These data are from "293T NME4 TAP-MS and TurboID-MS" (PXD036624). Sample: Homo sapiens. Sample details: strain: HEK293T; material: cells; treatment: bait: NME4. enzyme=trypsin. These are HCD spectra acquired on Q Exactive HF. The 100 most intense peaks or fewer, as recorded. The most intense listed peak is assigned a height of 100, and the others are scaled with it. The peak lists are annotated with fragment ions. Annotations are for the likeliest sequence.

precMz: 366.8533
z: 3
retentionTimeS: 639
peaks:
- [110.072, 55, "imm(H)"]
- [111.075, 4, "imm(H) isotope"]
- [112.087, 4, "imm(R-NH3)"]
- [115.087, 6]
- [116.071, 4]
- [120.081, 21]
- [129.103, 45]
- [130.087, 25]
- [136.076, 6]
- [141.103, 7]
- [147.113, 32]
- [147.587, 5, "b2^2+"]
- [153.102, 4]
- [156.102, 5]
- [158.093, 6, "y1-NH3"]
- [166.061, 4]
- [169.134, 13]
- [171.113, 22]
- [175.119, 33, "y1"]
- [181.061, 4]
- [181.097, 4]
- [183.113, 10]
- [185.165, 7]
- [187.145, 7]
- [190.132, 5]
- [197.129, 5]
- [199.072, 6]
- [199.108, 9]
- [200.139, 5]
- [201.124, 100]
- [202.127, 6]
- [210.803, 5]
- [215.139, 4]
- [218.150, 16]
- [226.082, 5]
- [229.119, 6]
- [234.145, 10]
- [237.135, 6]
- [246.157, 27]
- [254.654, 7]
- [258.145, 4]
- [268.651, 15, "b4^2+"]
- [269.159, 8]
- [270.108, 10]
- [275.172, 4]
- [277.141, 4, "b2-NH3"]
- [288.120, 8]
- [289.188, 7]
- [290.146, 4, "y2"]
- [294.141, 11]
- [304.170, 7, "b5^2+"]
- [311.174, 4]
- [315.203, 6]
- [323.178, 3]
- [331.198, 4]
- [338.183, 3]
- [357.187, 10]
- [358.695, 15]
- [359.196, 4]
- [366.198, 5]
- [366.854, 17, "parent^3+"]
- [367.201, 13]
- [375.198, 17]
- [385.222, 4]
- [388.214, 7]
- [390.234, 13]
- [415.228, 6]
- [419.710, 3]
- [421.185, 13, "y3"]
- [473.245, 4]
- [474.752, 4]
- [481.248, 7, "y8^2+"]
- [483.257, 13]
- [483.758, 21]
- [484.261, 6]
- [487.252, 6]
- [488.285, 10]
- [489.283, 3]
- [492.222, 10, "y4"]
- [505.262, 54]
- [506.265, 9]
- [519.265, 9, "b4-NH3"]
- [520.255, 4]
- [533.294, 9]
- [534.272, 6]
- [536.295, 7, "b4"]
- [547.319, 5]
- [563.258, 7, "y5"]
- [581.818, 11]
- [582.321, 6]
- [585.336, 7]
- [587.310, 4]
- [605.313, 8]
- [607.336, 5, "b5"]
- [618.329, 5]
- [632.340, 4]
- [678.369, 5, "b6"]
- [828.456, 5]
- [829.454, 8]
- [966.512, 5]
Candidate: HRIEAAMDR (99%)
Mods: none; Formula: C44H75N17O14S; Monoisotopic mass: 1097.5400 Da; Mass error: -1.8 ppm; Bonds covered: 7 of 8; Protein match: Afadin (AFDN, P55196); Location: 1290-1298; Order not fixed by the main ion series: I3-E4